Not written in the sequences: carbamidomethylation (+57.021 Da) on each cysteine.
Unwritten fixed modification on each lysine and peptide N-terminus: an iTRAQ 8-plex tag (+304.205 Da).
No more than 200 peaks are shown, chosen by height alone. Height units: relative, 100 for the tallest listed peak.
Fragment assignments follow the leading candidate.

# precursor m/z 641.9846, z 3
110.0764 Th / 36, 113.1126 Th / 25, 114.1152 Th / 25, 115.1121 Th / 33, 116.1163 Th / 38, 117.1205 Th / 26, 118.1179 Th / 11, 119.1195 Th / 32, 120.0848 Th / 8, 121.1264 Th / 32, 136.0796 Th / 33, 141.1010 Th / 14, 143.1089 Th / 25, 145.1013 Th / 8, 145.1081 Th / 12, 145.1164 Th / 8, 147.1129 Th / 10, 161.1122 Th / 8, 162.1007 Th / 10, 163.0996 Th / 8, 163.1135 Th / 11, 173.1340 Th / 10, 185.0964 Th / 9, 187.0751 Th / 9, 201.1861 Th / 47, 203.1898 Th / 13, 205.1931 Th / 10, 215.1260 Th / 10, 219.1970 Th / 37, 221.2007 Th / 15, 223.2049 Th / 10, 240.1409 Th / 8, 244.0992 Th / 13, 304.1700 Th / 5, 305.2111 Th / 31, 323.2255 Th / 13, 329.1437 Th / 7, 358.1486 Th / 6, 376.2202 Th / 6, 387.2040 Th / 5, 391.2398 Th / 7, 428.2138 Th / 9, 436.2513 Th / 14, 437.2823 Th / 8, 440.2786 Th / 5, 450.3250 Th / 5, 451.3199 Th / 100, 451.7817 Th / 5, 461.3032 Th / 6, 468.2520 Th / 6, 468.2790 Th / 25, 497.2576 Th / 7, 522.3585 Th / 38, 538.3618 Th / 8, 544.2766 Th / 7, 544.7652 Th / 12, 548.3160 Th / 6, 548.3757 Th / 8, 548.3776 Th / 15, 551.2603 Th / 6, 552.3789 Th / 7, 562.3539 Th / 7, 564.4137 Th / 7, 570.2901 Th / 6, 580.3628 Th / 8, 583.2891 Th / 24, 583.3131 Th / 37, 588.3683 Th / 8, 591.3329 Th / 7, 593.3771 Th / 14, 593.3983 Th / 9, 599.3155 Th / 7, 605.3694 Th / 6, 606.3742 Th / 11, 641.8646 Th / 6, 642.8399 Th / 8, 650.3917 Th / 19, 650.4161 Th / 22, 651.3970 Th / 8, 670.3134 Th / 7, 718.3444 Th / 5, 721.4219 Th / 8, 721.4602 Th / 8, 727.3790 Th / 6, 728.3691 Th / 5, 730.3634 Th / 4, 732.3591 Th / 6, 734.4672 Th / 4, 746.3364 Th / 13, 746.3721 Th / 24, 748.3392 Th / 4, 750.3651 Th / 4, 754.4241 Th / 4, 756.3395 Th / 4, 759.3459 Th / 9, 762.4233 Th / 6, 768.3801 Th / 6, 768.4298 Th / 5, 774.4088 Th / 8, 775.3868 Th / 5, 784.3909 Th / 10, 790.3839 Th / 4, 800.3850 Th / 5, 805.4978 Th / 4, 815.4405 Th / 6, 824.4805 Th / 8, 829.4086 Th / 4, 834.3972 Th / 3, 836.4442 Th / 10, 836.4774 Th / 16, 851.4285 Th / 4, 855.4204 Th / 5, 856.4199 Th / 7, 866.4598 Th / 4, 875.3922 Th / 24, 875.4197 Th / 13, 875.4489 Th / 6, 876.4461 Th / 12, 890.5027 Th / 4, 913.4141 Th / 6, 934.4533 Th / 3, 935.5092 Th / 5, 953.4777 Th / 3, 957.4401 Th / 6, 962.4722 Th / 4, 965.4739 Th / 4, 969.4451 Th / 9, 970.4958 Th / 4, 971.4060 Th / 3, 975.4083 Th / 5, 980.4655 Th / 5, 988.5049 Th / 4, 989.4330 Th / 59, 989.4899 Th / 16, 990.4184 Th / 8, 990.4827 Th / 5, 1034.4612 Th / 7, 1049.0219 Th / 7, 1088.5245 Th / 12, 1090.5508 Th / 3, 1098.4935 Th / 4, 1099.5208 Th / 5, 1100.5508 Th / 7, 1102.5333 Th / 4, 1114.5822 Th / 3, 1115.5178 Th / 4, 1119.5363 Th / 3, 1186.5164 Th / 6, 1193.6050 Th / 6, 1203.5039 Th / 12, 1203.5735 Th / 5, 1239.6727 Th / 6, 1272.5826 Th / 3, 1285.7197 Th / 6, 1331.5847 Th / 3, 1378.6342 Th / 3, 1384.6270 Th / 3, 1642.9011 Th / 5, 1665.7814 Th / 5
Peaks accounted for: y1 451.3199, reporter 116.1163, y2 522.3585, b2 583.3131, reporter 115.1121, reporter 119.1195, reporter 117.1205, b1 468.2790, reporter 114.1152, reporter 113.1126, b3 746.3721, y4 650.4161, y6 836.4774, b4 875.4197, b6 1088.5245, reporter 118.1179, y3 593.3983, y5 721.4602, b7-NH3 1186.5164, a1 440.2786, b3-H2O 728.3691, b7 1203.5735, b10-H2O 1384.6270
Best candidate: YDYENVDAGAAK (0.99)
Mods: only the fixed ones
Calculated monoisotopic mass: 1922.9835 Da
Precursor mass error: -26.8 ppm
Backbone bonds with an ion: 10 of 11
Species: Arachis hypogaea
Stretches of unproven order: N5-V6

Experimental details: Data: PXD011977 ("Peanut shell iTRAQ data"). Organism of origin: Arachis hypogaea. Conditions of this sample: run type: fraction series; material: shell; extract: high-pH reversed-phase peptide fraction; itraq channels: mixed treatment conditions. Digestion of the proteins employed trypsin. Instrument = TripleTOF 5600.